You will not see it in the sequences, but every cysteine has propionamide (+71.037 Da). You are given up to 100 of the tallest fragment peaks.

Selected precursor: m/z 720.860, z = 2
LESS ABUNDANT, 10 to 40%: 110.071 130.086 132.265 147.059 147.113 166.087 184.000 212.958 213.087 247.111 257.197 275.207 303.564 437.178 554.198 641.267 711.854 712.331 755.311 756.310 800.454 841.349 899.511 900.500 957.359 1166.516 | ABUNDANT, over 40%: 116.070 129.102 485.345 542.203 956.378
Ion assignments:
110.07 immonium H
116.07 a1
129.10 y1-H2O
130.09 y1-NH3
147.11 y1
213.09 b2-H2O
257.20 y2-H2O
275.21 y2
485.35 y4
542.20 b4
641.27 b5
711.85 p-H2O(2+)
800.45 y7
841.35 b7
899.51 y8
956.38 b8
1166.52 b10
Putative IDs: {"(ac)-TSCHVAEDPIKK": 0.99}
Modifications: acetylation on the N-terminus | Molecular formula: C61H101N17O21S | Monoisotopic mass: 1439.7079 Da | Share of listed intensity explained: 73% | Cleavages seen: 6 of 11 | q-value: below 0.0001 | Protein: Aspartoacylase (ASPA, P46446)

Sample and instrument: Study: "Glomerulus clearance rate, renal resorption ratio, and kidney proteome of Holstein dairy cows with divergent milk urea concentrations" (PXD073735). The biological source of the sample is Bos taurus. Recorded for this sample: strain: German Holstein; material: kidney cortex and medulla; medium: total mixed ration, 15% crude protein. Protease: trypsin. Spectrometer: Q Exactive HF.